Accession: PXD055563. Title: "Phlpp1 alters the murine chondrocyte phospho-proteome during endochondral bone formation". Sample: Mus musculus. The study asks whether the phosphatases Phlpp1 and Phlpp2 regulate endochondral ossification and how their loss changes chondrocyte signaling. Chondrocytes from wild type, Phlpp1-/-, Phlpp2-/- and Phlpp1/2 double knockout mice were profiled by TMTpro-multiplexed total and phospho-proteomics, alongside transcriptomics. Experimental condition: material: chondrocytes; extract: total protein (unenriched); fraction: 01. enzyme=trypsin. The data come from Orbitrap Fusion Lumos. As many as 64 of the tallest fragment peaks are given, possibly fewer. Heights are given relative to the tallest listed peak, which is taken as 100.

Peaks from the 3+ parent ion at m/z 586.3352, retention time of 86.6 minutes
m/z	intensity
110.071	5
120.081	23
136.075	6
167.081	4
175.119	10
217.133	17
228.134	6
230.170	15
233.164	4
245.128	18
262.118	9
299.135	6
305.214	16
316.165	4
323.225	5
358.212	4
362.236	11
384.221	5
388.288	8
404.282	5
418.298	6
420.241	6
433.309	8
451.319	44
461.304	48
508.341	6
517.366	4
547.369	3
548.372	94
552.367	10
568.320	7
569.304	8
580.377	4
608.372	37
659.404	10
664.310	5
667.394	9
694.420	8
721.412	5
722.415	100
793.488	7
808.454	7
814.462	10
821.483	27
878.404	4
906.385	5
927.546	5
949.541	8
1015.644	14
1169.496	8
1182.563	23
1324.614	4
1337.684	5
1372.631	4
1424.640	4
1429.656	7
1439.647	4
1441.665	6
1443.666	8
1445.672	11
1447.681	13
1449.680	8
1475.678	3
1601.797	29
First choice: [+304.2071]-GVFNVQMEPK[+304.2071] (very strong)
Error: -0.1 ppm
Matched intensity: 56%
Cleavages seen: 8 of 9
Taxon: Mus musculus
Neutral mass: 1755.984 Da
Order taken from the database: M7-E8
Peaks accounted for:
110.071	5	?
120.081	23	F immonium
136.075	6	?
167.081	4	?
175.119	10	?
217.133	17	?
228.134	6	internal VQ
230.170	15	?
233.164	4	?
245.128	18	?
262.118	9	internal FN
299.135	6	?
305.214	16	whole tag
316.165	4	?
323.225	5	?
358.212	4	?
362.236	11	b1
384.221	5	?
388.288	8	?
404.282	5	?
418.298	6	?
420.241	6	?
433.309	8	a2
451.319	44	y1
461.304	48	b2
508.341	6	?
517.366	4	?
547.369	3	?
548.372	94	y2
552.367	10	?
568.320	7	?
569.304	8	?
580.377	4	a3
608.372	37	b3
659.404	10	y3-H2O
664.310	5	?
667.394	9	?
694.420	8	a4
721.412	5	?
722.415	100	b4
793.488	7	a5
808.454	7	y4
814.462	10	?
821.483	27	b5
878.404	4	?
906.385	5	?
927.546	5	?
949.541	8	b6
1015.644	14	?
1169.496	8	?
1182.563	23	?
1324.614	4	?
1337.684	5	?
1372.631	4	?
1424.640	4	?
1429.656	7	?
1439.647	4	?
1441.665	6	?
1443.666	8	?
1445.672	11	?
1447.681	13	?
1449.680	8	?
1475.678	3	?
1601.797	29	?